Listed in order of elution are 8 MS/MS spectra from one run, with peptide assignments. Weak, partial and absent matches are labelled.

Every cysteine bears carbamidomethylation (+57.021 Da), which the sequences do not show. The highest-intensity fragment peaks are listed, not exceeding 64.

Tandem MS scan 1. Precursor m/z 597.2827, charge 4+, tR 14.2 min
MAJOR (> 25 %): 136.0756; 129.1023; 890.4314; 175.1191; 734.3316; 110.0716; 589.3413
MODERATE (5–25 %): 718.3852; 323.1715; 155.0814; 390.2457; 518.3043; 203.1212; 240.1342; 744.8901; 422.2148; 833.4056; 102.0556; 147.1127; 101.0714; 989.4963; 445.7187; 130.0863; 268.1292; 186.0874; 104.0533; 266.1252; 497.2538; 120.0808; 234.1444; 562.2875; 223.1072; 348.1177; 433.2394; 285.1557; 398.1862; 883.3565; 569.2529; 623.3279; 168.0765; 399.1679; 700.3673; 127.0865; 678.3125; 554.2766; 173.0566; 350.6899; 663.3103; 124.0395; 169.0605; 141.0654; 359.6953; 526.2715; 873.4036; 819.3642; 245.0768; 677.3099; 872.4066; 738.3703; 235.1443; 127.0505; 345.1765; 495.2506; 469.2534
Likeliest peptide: QGVMVGM(+15.99)GQKDSYVGDEAQSKR
ID confidence: 0.90
Alternative assignments: none
Chemical formula: C97H160N30O36S2; Calculated monoisotopic mass: 2385.1053 Da; Backbone bonds with an ion: 10 of 21; Order not shown by the fragments: Q1-G2, M4-Y13, S20-K21
Explained peaks: a1 at 101.07, imm E at 102.06, imm M at 104.05, imm Y at 136.08, b2-18 at 168.08, b2-17 at 169.06, internal GD at 173.06, y1 at 175.12, b2 at 186.09, y6^3 at 240.13, internal DE at 245.08, b3-17 at 268.13, b3 at 285.16, y6-18^2 at 350.69, y6^2 at 359.70, y3 at 390.25, b4-18 at 398.19, b4-17 at 399.17, y8^2 at 445.72, y9^2 at 495.25, b5-18 at 497.25, y4 at 518.30, b6-18 at 554.28, y5 at 589.34, y6-18 at 700.37, y6 at 718.39, y7 at 833.41, y8-17 at 873.40, y8 at 890.43, y9 at 989.50

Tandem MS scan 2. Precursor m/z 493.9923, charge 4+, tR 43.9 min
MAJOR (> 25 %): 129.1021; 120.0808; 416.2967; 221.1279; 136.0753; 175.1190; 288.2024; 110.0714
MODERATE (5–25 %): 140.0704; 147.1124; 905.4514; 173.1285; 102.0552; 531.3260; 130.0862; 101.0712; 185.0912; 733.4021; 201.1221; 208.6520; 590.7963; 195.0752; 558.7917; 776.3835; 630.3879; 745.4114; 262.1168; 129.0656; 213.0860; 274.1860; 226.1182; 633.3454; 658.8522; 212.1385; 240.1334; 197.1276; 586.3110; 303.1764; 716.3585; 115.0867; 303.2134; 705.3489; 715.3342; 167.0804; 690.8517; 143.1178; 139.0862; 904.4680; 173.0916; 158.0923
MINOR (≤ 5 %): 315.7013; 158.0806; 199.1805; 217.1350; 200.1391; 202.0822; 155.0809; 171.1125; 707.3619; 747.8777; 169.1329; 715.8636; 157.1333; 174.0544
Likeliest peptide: ETTFNSIM(+15.99)KCDVDIRK
ID confidence: 0.99
Alternative assignments: none
Chemical formula: C82H137N23O29S2; Calculated monoisotopic mass: 1971.9394 Da; Backbone bonds with an ion: 10 of 15; Order not shown by the fragments: E1-F4, S6-I7, M8-K9
Explained peaks: a1 at 102.06, imm F at 120.08, y1-18 at 129.10, y1-17 at 130.09, y1 at 147.11, y3-17^2 at 200.14, y3^2 at 208.65, b2-18 at 213.09, y2 at 303.21, y5^2 at 315.70, y3 at 416.30, y4 at 531.33, y9-64^2 at 558.79, y9^2 at 590.80, y5 at 630.39, y11-64^2 at 658.85, y11^2 at 690.85, y6 at 745.41, y12^2 at 747.88, y7 at 905.45

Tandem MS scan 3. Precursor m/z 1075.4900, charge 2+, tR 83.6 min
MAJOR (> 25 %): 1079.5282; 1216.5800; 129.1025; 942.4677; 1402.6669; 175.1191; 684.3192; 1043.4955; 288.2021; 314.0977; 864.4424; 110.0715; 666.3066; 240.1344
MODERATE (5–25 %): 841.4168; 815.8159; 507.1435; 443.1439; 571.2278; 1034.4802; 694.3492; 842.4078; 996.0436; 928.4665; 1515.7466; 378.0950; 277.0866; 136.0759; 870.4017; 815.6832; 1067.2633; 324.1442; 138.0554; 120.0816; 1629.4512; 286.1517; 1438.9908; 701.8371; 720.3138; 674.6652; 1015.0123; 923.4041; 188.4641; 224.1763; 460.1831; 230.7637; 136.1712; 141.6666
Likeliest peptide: DDM(+15.99)EKIWHHTFYNELR
ID confidence: 0.99
Alternative assignments: none
Chemical formula: C96H136N26O29S; Calculated monoisotopic mass: 2148.9687 Da; Backbone bonds with an ion: 11 of 15; Order not shown by the fragments: D1-M3, Y12-E14
Explained peaks: imm H at 110.07, imm F at 120.08, imm Y at 136.08, y1 at 175.12, internal M(+15.99)E at 277.09, y2 at 288.20, b3-64 at 314.10, internal WH at 324.14, b3 at 378.10, b4-64 at 443.14, b4 at 507.14, b6-64 at 684.32, y5 at 694.35, y10^2 at 701.84, b11-17^2 at 720.31, y6 at 841.42, b7-64 at 870.40, y7 at 942.47, parent-64^2 at 1043.50, y8 at 1079.53, y9 at 1216.58, y10 at 1402.67, y11 at 1515.75

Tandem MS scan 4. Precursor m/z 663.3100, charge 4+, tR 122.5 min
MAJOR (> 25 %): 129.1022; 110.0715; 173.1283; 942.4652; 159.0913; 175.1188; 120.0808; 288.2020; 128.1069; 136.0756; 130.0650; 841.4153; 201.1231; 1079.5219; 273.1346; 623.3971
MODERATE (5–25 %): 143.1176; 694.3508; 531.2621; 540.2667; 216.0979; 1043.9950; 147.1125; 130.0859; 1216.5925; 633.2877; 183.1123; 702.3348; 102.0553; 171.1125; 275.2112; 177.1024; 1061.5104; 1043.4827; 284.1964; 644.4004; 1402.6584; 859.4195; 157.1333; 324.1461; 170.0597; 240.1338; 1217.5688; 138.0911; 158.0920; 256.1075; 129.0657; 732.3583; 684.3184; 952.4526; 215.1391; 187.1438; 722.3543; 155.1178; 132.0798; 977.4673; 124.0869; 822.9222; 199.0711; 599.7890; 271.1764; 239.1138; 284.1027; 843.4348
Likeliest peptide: VTNWDDM(+15.99)EKIWHHTFYNELR
ID confidence: 0.90
Alternative assignments: none
Chemical formula: C120H168N32O35S; Calculated monoisotopic mass: 2649.2071 Da; Backbone bonds with an ion: 9 of 19; Order not shown by the fragments: V1-T2, N3-I10, Y16-E18
Explained peaks: imm E at 102.06, imm H at 110.07, imm F at 120.08, imm Y at 136.08, y1-17 at 158.09, imm W at 159.09, a2 at 173.13, y1 at 175.12, b2-18 at 183.11, b2 at 201.12, internal TN at 216.10, internal HT at 239.11, y2-17 at 271.18, y2 at 288.20, internal WH at 324.15, y8-18^2 at 531.26, y8^2 at 540.27, y9-18^2 at 599.79, y5 at 694.35, y6 at 841.42, y7 at 942.47, y8-18 at 1061.51, y8 at 1079.52, y9 at 1216.59, y10 at 1402.66

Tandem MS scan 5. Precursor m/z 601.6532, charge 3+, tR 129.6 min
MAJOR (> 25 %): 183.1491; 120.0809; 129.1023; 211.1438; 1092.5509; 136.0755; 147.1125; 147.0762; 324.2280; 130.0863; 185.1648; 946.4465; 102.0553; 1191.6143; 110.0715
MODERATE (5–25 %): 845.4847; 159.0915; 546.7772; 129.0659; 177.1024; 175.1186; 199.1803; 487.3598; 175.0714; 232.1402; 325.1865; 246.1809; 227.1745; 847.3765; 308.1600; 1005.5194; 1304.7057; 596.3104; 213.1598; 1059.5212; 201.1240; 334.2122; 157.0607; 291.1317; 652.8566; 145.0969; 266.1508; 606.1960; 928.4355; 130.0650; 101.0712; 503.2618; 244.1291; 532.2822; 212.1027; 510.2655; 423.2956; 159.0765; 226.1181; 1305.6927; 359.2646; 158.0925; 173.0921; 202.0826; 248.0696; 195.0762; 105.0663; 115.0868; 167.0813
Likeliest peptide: SSNPIIVSCGWDKLVK
ID confidence: 0.99
Alternative assignments: none
Chemical formula: C80H131N21O24S; Calculated monoisotopic mass: 1801.9397 Da; Backbone bonds with an ion: 10 of 15; Protein: Small ribosomal subunit protein RACK1 (RACK1, P63244); Order not shown by the fragments: N3-I5, G10-D12
Explained peaks: y1-18 at 129.10, y1-17 at 130.09, a2 at 147.08, y1 at 147.11, b2-18 at 157.06, imm W at 159.09, b2 at 175.07, y2 at 246.18, internal PII at 324.23, internal NPI at 325.19, y3 at 359.26, internal PIIV at 423.30, y4 at 487.36, y8^2 at 503.26, y9^2 at 546.78, y10^2 at 596.31, y11^2 at 652.86, y7 at 845.48, y8 at 1005.52, y9 at 1092.55, y10 at 1191.61, y11 at 1304.71

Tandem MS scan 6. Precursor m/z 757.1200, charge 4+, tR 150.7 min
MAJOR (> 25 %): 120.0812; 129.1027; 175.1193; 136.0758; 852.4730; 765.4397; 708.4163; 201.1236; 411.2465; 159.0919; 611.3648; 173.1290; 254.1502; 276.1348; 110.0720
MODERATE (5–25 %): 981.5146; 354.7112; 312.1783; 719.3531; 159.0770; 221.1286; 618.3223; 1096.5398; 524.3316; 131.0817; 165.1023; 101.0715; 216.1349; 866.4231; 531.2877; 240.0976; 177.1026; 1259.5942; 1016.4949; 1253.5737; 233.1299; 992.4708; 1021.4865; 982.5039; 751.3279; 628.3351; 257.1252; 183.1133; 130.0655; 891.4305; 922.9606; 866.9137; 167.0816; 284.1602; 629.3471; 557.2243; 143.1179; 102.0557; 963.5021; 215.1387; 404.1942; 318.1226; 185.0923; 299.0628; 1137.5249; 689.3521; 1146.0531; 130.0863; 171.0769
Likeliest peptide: ASLSTFQQMWISKQEYDESGPSIVHR selected as M+1
ID confidence: 0.85
Alternative assignments: something unlisted (confidence 0.15)
Chemical formula: C133H202N36O43S; Calculated monoisotopic mass: 3023.4447 Da; Backbone bonds with an ion: 14 of 25; Order not shown by the fragments: A1-S2, L3-W10, S12-E15
Explained peaks: imm Q at 101.07, imm E at 102.06, imm H at 110.07, imm F at 120.08, a2 at 131.08, imm Y at 136.08, b2 at 159.08, imm W at 159.09, internal PS-18 at 167.08, internal SL-28 at 173.13, y1 at 175.12, internal SL-18 at 183.11, internal PS at 185.09, internal SL at 201.12, internal SK at 216.13, b3-18 at 254.15, internal QQ at 257.13, internal FQ at 276.13, y2 at 312.18, y6^2 at 354.71, internal FQQ at 404.19, y3 at 411.25, y4 at 524.33, y5 at 611.36, y6 at 708.42, y7 at 765.44, y8 at 852.47, y15^2 at 866.42, y16^2 at 922.96, y9-18 at 963.50, y9 at 981.51, y10 at 1096.54, y11 at 1259.59

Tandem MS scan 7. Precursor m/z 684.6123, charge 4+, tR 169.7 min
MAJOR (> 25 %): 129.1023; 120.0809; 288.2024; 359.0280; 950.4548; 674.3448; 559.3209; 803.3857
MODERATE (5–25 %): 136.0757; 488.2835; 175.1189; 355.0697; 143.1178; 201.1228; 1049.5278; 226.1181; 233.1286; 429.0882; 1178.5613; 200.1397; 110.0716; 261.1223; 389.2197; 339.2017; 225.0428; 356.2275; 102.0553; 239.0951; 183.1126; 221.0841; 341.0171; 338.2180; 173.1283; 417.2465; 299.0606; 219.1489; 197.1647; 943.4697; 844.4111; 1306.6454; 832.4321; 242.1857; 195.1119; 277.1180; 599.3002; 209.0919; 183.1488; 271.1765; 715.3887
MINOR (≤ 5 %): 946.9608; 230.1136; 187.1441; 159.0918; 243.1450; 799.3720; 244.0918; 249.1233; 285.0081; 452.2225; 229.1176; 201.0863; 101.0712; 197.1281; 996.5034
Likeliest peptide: KNLPYKVTQDELKEVFEDAAEIR
ID confidence: 0.99
Alternative assignments: none
Chemical formula: C122H195N31O40; Calculated monoisotopic mass: 2734.4178 Da; Backbone bonds with an ion: 15 of 22; Protein: Nucleolin (NCL, P19338); Order not shown by the fragments: K1-N2, P4-K6, T8-L12
Explained peaks: imm Q at 101.07, imm E at 102.06, imm F at 120.08, imm Y at 136.08, internal VT-28 at 173.13, y1 at 175.12, internal VT-18 at 183.11, internal AE at 201.09, internal VT at 201.12, b2-17 at 226.12, internal EV at 229.12, internal TQ at 230.11, internal PY-28 at 233.13, internal LK at 242.19, b2 at 243.15, internal QD at 244.09, internal FE-28 at 249.12, internal PY at 261.12, y2-17 at 271.18, internal FE at 277.12, y2 at 288.20, b3-18 at 338.22, b3-17 at 339.20, b3 at 356.23, internal PYK at 389.22, y3 at 417.25, y4 at 488.28, y5 at 559.32, y6 at 674.34, b12^2 at 715.39, y7 at 803.39, y16^2 at 946.96, y8 at 950.45, y17^2 at 996.50, y9 at 1049.53, y10 at 1178.56, y11 at 1306.65

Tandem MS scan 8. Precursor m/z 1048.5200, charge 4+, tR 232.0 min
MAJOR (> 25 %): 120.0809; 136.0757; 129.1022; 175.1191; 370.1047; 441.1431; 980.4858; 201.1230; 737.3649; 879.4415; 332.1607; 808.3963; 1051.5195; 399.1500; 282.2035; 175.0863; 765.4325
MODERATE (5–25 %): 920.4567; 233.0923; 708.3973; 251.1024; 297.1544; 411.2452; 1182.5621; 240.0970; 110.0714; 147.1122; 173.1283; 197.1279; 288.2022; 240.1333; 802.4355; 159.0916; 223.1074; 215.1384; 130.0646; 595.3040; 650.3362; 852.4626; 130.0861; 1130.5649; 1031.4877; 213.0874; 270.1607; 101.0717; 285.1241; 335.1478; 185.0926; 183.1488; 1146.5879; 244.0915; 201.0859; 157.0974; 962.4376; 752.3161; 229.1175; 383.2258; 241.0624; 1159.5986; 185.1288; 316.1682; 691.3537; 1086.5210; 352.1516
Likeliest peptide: (+43.01)-MAEREIVRDIKEKLCYVALDFEQEMATAASSSSLEK
ID confidence: 0.60
Alternative assignments: something unlisted (confidence 0.40)
Explained peaks: imm Q at 101.07, imm F at 120.08, y1-18 at 129.10, y1-17 at 130.09, imm Y at 136.08, y1 at 147.11, y6 at 650.34, y7 at 737.36, y8 at 808.40, y9 at 879.44, y10 at 980.49, y11 at 1051.52, y12 at 1182.56

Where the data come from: organism=Homo sapiens. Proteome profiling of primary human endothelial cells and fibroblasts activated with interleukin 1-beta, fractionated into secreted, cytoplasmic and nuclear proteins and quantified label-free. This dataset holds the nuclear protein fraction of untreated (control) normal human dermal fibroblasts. The sample: material: primary fibroblasts; treatment: untreated control; extract: nuclear protein fraction; method: LC-MS/MS Q Exactive, data-dependent, label-free. Fragmentation method: HCD.